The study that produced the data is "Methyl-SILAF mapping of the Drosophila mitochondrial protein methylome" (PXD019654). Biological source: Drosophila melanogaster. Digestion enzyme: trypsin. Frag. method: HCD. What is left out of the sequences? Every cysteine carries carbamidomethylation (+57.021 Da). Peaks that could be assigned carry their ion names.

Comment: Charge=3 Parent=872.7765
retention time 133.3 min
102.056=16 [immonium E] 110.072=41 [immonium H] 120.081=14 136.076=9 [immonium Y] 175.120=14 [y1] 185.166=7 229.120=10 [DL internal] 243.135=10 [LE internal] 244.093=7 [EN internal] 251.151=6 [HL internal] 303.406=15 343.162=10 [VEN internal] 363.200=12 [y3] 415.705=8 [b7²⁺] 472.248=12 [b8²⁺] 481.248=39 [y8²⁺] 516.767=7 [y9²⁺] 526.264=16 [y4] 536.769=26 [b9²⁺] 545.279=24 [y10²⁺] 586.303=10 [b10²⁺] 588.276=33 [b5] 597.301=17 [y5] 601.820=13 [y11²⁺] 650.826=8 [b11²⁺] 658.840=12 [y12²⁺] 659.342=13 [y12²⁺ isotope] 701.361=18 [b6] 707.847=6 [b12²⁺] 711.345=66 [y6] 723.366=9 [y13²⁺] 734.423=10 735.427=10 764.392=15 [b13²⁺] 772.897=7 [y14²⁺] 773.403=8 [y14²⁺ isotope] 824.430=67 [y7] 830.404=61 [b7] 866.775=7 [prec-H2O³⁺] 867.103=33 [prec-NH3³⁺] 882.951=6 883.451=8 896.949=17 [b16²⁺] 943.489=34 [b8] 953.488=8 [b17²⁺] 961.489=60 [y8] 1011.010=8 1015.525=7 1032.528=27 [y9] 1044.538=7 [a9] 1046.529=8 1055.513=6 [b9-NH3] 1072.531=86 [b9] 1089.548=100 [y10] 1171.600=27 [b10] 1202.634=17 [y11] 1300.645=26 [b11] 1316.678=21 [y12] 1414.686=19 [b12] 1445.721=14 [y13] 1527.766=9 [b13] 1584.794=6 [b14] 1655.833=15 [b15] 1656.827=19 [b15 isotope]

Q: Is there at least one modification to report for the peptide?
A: None to report.

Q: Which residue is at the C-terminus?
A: R = arginine.

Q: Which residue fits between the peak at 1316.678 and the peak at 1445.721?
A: The separation is 129.043, consistent with glutamate (E) at residue mass 129.043.

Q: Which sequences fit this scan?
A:
  RSQTDLELEVENLGAHLNAYTSR - firm, 99%

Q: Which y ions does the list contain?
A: y1, y3, y4, y5, y6, y7, y8, y9, y10, y11, y12, y13 and y14.

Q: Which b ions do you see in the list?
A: b5, b6, b7, b8, b9, b10, b11, b12, b13, b14, b15, b16 and b17.